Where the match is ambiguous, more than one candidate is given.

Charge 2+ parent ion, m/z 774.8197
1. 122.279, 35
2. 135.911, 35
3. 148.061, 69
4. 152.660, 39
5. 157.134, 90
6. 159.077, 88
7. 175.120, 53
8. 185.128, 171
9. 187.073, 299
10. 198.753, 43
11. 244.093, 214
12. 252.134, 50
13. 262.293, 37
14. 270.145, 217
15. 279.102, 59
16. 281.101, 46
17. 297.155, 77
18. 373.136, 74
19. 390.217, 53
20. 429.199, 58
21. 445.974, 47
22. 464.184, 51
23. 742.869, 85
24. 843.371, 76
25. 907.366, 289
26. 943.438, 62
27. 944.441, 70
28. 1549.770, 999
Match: DAGEPATPAQM[Oxidation]AGGME
Reliability: highly likely
Could also be: none
Chemical formula: C61H97N17O26S2
Calculated mass: 1547.6232 Da
Precursor error: +1.1 ppm
Bond coverage: 7 of 15
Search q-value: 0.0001
Species: Trichoplusia ni
Annotated peaks: 148.06: y1; 159.08: a2; 187.07: b2; 244.09: b3; 252.13: int. PAT-H2O; 270.15: int. PAT; 279.10: y2; 297.16: int. PAQ; 373.14: b4; 464.18: y5; 843.37: y9-CH4SO; 907.37: y9

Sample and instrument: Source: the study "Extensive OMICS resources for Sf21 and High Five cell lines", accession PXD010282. Species in the dataset: Spodoptera frugiperda and Trichoplusia ni. Recorded for this sample: strain: High Five; material: cells; extract: tryptic peptides, high pH reversed-phase prefractionated; method: MaxQuant Andromeda peak list, HCD FTMS. The digest was prepared with trypsin. Fragment m/z values are singly charged equivalents where a charge could be assigned, and as recorded otherwise.